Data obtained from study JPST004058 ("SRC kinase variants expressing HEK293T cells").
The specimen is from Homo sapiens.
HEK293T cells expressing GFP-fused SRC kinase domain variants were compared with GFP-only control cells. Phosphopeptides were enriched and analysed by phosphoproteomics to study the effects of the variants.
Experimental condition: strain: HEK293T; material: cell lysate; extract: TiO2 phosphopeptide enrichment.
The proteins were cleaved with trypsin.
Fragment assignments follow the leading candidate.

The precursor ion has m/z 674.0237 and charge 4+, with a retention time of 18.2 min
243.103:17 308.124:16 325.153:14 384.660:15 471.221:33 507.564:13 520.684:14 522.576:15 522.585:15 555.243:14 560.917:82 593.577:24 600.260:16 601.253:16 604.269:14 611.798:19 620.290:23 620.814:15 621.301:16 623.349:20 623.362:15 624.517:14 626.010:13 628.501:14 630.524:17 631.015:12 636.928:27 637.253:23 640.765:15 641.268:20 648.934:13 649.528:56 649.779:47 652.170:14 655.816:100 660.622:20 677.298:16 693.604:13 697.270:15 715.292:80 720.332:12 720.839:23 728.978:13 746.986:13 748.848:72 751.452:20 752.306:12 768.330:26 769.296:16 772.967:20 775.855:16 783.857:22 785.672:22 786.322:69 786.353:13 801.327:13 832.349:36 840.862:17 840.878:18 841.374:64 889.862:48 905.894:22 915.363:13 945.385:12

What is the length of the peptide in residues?
It contains 23 residues.

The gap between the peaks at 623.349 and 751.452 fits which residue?
Here the gap is 128.103, a match for lysine (K) with its residue mass of 128.095.

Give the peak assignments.
m/z 623.349: y5
m/z 751.452: y6
m/z 620.290: y10++
m/z 655.816: y11++
m/z 720.332: y12++
m/z 748.848: y13++
m/z 832.349: y14++
m/z 555.243: y14+++
m/z 889.862: y15++
m/z 593.577: y15+++
m/z 471.221: b4
m/z 600.260: b5
m/z 715.292: b6
m/z 786.322: b7
m/z 915.363: b8
m/z 840.878: y15-H3PO4++
m/z 945.385: y16-H2O++
m/z 325.153: b3-NH3
m/z 697.270: b6-H2O
m/z 768.330: b7-H2O
m/z 769.296: b7-NH3
m/z 649.528: precursor-H3PO4++++
m/z 649.779: precursor-H3PO4++++ M+1

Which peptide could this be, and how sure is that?
1. NQVEEDAEDS[+79.9663]GEADDEEKPEIHK: 99%

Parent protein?
WD repeat and HMG-box DNA-binding protein 1 (WDHD1, O75717), residues 859 to 881.

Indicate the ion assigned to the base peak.
You are looking at y11++ at m/z 655.816, which corresponds to the last 11 residues (ADDEEKPEIHK), charge 2+.

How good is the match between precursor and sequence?
Calculation gives m/z 674.0238, hence an error of -0.2 ppm.